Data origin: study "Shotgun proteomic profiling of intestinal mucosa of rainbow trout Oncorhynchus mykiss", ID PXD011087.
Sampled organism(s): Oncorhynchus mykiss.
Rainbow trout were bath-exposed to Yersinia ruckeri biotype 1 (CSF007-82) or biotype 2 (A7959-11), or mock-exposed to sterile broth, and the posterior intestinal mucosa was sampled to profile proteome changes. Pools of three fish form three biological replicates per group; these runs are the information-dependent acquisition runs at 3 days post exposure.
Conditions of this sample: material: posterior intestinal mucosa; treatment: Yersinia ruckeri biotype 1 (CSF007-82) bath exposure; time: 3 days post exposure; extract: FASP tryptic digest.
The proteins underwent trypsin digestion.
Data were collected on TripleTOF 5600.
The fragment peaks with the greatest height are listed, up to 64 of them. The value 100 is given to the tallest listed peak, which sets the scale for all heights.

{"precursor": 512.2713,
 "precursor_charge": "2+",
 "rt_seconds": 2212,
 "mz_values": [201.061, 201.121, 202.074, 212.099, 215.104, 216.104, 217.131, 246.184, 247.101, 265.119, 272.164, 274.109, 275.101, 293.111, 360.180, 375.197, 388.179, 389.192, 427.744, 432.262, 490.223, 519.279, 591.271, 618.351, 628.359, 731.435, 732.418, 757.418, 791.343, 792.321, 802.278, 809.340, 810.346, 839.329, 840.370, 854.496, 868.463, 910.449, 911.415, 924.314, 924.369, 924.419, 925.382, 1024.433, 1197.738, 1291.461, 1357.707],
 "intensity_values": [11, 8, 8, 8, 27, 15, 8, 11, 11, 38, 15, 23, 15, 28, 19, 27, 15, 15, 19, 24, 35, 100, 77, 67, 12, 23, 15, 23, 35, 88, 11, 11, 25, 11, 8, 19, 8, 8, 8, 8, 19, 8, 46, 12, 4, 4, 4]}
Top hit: EYLVSGEVK
Chance of being right: 95%
PTMs: none; Formula: C46H74N10O16; Precursor error: -0.4 ppm; Intensity explained: 27%; Cleavages seen: 4 of 8; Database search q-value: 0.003; Measured neutral mass: 1022.528 Da; Stretches of unproven order: E1-Y2, S5-E7, V8-K9
Assignments: 246.184 y2, 519.279 y5, 618.351 y6, 731.435 y7, 293.111 b2, 275.101 b2-H2O, 265.119 a2